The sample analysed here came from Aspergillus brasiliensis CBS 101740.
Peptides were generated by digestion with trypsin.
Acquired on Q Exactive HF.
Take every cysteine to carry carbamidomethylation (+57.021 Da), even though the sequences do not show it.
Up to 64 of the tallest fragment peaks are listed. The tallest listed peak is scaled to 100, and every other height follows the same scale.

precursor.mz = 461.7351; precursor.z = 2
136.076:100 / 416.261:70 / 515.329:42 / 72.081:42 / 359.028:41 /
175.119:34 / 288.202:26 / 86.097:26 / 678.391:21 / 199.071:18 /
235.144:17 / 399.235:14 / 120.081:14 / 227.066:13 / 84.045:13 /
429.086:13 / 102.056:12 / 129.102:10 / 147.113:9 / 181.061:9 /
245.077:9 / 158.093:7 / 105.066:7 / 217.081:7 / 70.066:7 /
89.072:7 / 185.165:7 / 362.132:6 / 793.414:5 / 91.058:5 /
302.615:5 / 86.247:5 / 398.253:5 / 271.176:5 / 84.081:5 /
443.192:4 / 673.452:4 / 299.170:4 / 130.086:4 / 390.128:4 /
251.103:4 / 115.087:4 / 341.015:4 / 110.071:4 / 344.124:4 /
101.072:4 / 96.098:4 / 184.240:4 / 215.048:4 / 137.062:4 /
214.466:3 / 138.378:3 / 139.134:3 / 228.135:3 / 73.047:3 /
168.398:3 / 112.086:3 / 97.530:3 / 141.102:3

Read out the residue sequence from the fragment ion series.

The uncharged mass of the precursor at m/z 461.7351 (2+) is 921.456 Da.

y ladder (C-terminus first), start = water + proton (19.018):
y1 175.119: +156.101 = R
y2 288.202: +113.083 = L/I
y3 416.261: +128.059 = Q
y4 515.329: +99.068 = V
y5 678.391: +163.062 = Y
y6 793.414: +115.023 = D
MH+ exceeds the last y ion by 129.05, corresponding to E

This spectrum was matched to EDYVQLR, which has a computed mass of 921.456 Da. Telling L from I takes more than these masses.

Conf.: very high
Fragment annotation: 136.076 = immonium Y; 416.261 = y3; 515.329 = y4; 72.081 = immonium V; 175.119 = y1; 288.202 = y2; 86.097 = immonium L/I; 678.391 = y5; 399.235 = y3-NH3; 227.066 = b2-H2O; 84.045 = immonium E-H2O; 102.056 = a1; 245.077 = b2; 158.093 = y1-NH3; 217.081 = a2; 793.414 = y6; 398.253 = y3-H2O; 271.176 = y2-NH3; 390.128 = b3-H2O; 101.072 = immonium Q; 228.135 = VQ internal; 112.086 = immonium R-NH3